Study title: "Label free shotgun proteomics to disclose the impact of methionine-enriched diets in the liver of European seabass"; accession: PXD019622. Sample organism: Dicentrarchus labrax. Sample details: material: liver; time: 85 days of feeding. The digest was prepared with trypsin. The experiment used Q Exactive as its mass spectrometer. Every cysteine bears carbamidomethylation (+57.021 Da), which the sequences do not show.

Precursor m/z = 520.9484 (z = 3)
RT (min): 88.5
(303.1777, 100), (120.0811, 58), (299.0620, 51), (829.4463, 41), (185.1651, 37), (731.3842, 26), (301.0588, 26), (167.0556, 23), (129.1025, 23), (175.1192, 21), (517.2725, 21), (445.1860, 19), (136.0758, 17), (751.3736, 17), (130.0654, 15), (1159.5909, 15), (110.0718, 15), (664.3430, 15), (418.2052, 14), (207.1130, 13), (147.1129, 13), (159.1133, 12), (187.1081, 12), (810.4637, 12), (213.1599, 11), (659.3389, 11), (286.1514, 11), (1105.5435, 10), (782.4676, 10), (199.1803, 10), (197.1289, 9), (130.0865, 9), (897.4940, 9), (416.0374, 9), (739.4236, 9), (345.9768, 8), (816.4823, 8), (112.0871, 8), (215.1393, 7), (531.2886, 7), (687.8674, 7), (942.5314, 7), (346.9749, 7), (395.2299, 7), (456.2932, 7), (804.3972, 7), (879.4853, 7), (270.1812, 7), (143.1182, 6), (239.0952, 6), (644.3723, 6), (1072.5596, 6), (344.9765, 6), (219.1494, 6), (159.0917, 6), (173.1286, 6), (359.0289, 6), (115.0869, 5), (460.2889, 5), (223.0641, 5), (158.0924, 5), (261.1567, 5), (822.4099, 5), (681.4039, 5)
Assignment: VSIRPWASFVDQR 99%
PTMs: none
Formula: C71H109N21O19
Error: +1.6 ppm
Matched intensity: 45%
Cleavages seen: 10 of 12
Species: Dicentrarchus labrax
Order taken from the database: I3-R4, P5-W6
Peak assignments:
- 112.09: imm. R-NH3
- 120.08: imm. F
- 158.09: y1-NH3
- 159.09: imm. W
- 159.11: a2
- 175.12: y1
- 187.11: b2
- 286.15: y2-NH3
- 303.18: y2
- 418.21: y3
- 456.29: b4
- 517.27: y4
- 664.34: y5
- 687.87: y11 2+
- 731.38: y12 2+
- 739.42: b6
- 751.37: y6
- 782.47: a7
- 804.40: y7-H2O
- 810.46: b7
- 822.41: y7
- 879.49: b8-H2O
- 897.49: b8
- 1105.54: y9